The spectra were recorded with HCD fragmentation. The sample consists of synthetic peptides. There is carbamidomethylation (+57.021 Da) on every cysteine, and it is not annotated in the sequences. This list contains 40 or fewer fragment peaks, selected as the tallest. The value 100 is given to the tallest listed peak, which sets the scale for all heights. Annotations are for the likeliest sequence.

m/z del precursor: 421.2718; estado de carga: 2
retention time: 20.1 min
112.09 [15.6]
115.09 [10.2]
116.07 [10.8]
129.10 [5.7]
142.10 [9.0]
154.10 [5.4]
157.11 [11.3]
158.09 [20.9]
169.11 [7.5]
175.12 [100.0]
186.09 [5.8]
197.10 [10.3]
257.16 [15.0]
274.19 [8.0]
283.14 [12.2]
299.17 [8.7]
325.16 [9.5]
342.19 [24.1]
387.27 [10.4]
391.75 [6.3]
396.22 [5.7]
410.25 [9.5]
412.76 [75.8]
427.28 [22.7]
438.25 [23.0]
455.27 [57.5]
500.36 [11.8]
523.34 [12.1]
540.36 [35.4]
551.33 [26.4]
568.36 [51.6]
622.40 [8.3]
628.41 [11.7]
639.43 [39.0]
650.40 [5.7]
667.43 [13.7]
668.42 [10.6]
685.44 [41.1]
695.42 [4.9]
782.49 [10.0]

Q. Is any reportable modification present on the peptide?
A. No modifications to list.

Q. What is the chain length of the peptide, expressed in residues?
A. The peptide is 7 residues long.

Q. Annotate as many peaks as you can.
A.
- imm(R-NH3), 112.09
- y1-H2O, 157.11
- y1-NH3, 158.09
- y1, 175.12
- int(GQ), 186.09
- b2-NH3, 197.10
- y2-NH3, 257.16
- y2, 274.19
- int(GQL), 299.17
- b3-NH3, 325.16
- b3, 342.19
- y3, 387.27
- prec-NH3(2+), 412.76
- a4, 427.28
- b4-NH3, 438.25
- b4, 455.27
- y4, 500.36
- a5, 540.36
- b5-NH3, 551.33
- b5, 568.36
- y5, 628.41
- a6, 639.43
- b6-NH3, 650.40
- b6, 667.43
- y6, 685.44

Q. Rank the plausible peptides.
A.
- RGQLLVR (prob. 99%)